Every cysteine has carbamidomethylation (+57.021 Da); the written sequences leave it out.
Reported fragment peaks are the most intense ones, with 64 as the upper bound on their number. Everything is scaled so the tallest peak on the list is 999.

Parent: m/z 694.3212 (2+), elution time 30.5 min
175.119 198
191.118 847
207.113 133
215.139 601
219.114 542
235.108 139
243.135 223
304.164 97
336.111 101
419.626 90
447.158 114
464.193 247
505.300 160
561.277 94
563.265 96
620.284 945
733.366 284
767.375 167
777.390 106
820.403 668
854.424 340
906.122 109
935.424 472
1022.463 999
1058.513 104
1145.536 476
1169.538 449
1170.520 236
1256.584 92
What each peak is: 175.119 (y1+); 304.164 (y2+); 464.193 (y3+); 563.265 (y4+); 620.284 (y5+); 733.366 (y6+); 820.403 (y7+); 935.424 (y8+); 1022.463 (y9+); 1169.538 (y10+); 219.114 (b2+); 191.118 (a2+); 207.113 (internal FS-CO); 235.108 (internal FS)
Ranking:
1. AFFSDSLGVCER, confident
Modifications: only the fixed ones
Theoretical neutral mass: 1386.6238 Da
Bond coverage: 10 of 11
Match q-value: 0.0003
Neutral mass: 1386.628 Da
Order not fixed by the main ion series: A1-F2

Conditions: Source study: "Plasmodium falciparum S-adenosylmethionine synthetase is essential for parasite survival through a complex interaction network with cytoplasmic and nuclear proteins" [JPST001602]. The sample: organism: Plasmodium falciparum; strain: NF54; extract: streptavidin pull-down of biotinylated proteins; method: nanoLC-MS/MS Orbitrap Exploris 480 DDA positive mode. Protease for the digest: trypsin. Ions fragmented via HCD.